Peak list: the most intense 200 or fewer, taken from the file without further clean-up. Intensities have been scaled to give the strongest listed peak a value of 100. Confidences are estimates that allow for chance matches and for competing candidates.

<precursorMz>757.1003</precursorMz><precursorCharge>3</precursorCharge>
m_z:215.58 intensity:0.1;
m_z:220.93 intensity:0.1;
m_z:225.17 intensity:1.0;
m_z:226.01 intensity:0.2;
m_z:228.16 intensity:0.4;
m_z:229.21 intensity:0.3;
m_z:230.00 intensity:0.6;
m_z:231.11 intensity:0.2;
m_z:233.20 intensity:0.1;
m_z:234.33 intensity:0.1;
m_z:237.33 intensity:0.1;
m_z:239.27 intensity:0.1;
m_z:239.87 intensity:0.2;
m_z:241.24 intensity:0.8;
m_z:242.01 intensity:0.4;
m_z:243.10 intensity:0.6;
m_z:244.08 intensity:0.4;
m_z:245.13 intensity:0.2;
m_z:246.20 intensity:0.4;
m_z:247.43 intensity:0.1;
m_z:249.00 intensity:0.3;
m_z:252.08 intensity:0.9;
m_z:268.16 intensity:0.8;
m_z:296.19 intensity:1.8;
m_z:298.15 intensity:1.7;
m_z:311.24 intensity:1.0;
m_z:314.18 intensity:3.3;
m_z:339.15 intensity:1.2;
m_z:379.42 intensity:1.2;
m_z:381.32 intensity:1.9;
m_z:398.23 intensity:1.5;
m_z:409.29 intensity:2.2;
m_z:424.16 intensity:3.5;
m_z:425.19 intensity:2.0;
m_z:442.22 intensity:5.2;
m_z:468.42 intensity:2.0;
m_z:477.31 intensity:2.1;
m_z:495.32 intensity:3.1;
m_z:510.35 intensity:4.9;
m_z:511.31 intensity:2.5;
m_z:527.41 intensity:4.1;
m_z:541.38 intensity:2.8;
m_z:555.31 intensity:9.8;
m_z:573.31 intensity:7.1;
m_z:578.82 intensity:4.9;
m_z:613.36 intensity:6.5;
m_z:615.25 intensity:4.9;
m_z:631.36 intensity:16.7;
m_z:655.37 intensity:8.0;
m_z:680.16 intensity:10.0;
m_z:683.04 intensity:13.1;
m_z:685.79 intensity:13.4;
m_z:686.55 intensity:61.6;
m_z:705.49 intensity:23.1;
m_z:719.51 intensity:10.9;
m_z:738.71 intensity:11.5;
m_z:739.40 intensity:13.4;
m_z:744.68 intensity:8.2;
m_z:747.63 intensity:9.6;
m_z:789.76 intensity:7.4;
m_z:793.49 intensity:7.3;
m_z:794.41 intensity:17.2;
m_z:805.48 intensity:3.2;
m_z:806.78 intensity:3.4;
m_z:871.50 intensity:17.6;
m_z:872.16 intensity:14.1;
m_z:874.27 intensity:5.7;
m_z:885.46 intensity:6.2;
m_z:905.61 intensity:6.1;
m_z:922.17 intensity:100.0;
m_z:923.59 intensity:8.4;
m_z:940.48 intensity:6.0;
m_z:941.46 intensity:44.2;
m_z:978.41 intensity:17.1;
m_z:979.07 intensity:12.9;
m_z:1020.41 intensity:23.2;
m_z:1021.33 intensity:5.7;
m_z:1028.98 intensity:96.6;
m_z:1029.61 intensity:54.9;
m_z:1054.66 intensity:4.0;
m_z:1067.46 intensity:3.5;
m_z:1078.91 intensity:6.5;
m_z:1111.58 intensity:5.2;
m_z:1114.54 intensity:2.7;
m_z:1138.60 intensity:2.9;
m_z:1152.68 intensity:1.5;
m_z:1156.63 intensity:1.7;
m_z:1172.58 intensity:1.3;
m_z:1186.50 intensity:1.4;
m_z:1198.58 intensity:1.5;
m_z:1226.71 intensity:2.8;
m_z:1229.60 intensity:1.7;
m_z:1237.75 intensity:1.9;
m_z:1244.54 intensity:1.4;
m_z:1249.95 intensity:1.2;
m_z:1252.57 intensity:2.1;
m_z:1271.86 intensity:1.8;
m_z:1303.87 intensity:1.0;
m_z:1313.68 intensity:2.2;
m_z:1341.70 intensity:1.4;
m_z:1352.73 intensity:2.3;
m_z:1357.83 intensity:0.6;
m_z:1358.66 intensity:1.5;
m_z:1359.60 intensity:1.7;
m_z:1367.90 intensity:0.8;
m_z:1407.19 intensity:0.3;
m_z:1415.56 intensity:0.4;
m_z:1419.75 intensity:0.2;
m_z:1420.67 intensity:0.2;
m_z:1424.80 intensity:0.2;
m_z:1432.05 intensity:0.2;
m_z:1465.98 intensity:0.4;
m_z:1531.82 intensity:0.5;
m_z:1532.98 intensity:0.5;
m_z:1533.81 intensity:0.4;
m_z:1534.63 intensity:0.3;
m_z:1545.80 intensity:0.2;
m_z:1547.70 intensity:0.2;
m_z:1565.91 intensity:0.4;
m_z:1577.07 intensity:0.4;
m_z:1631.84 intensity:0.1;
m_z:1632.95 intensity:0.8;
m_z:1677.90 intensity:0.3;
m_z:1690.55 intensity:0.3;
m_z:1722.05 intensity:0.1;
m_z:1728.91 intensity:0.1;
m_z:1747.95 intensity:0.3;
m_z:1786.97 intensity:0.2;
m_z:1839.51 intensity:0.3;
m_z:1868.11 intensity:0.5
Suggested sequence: LVTITYNGK(+8.01)DK(+8.01)DEAPIALVGK(+8.01)
Confidence: firm, 99%
Mods: a heavy SILAC label on K9, a heavy SILAC label on K11 and a heavy SILAC label on K21; Formula: C83[13C]18H169N19[15N]6O32; Precursor mass error: -0.0 ppm; Bond coverage: 12 of 20; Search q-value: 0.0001; Protein match: Probable cytosol aminopeptidase (ampA, A0A0H3K700); Protein positions: 239-259; Taxon: Staphylococcus aureus; Measured neutral mass: 2268.279 Da; Order not shown by the fragments: Y6-N7, G8-D10, K11-D12, P15-I16, L18-K21
Ions assigned: 314.18 [b3], 409.29 [b4-H2O], 424.16 [y4], 477.31 [y5-H2O], 495.32 [y5], 510.35 [b5-H2O], 578.82 [y11++], 615.25 [y17+++], 683.04 [b12++], 686.55 [y19+++], 705.49 [y7], 719.51 [y20+++], 747.63 [b13++], 805.48 [b7], 871.50 [y16++], 905.61 [y9], 922.17 [y17++], 923.59 [b17++], 978.41 [y18++], 1028.98 [y19++], 1078.91 [y20++], 1138.60 [y11-H2O]

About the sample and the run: Species sampled: Staphylococcus aureus subsp. aureus str. Newman. Sample conditions: strain: Newman; material: cells; medium: chemically defined medium without methionine; treatment: methionine addition after methionine deprivation; dose: 10 mM methionine. Peptides were generated by digestion with trypsin. MS2 resolution: low (0.5 m/z tolerance).